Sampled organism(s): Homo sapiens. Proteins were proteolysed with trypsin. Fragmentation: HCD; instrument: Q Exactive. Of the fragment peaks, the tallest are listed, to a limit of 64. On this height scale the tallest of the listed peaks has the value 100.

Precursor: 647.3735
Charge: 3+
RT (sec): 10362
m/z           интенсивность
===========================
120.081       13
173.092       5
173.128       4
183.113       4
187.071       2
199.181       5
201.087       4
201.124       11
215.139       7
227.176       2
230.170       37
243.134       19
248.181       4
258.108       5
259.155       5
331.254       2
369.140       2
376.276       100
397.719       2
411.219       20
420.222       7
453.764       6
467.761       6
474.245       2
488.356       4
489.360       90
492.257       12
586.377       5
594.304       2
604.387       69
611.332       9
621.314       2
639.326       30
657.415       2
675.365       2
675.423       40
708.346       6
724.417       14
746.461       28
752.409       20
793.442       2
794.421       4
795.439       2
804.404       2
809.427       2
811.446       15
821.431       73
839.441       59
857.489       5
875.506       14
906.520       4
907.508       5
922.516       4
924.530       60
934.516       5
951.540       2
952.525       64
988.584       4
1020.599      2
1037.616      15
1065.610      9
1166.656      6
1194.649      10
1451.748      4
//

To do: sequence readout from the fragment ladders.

Precursor m/z = 647.3735, charge = 3+, neutral mass = 1939.099 Da.

The y series goes from the C-terminus, and its starting value is water plus a proton (19.018):
y1 376.276: +357.258 = K(+229.16)
y2 489.360: +113.084 = L/I
y3 604.387: +115.027 = D
y4 675.423: +71.036 = A
y5 746.461: +71.038 = A
y6 875.506: +129.045 = E
y7 988.584: +113.078 = L/I
The whole peptide (MH+) lies 951.52 above the last y ion, matching a gap, left open

b series | from N-terminus | start H+ (1.007):
b? 492.257: +491.250 = a gap, left open
b? 639.326: +147.069 = F
b? 752.409: +113.083 = L/I
b? 839.441: +87.032 = S
b? 952.525: +113.084 = L/I
b? 1065.610: +113.085 = L/I
b? 1194.649: +129.039 = E
b? 1451.748: +257.099 = a gap, perhaps A + W, or C(+57.02) + P, or E + Q
From the end of the b ladder to the whole peptide (MH+, less water): 470.35 = a gap, perhaps K(+229.16) + L/I

Combined: <gap 491.250>FLSLLEAADLK[+229.1629]. These steps give only the mass of each gap. Leu and Ile weigh the same, so both are written L.

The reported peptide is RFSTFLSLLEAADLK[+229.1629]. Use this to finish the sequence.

491.250 = RFST (calculated 491.249)
Whole peptide: calculated 1939.098 Da, measured 1939.099.

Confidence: 0.99
Marked peaks:
120.081  immonium F
173.092  int. EA-CO
173.128  int. LS-CO
183.113  int. LS-H2O
187.071  int. AD
199.181  int. LL-CO
201.087  int. EA
201.124  int. LS
215.139  int. LE-CO
227.176  int. LL
230.170  whole tag
243.134  int. LE
258.108  int. AAD
376.276  y1
411.219  b7-H2O++
420.222  b7++
467.761  b8-H2O++
474.245  b4-H2O
489.360  y2
492.257  b4
586.377  y3-H2O
604.387  y3
611.332  a5
621.314  b5-H2O
639.326  b5
657.415  y4-H2O
675.423  y4
724.417  a6
746.461  y5
752.409  b6
811.446  a7
821.431  b7-H2O
839.441  b7
857.489  y6-H2O
875.506  y6
924.530  a8
934.516  b8-H2O
952.525  b8
988.584  y7
1037.616  a9
1065.610  b9
1166.656  a10
1194.649  b10
1451.748  b13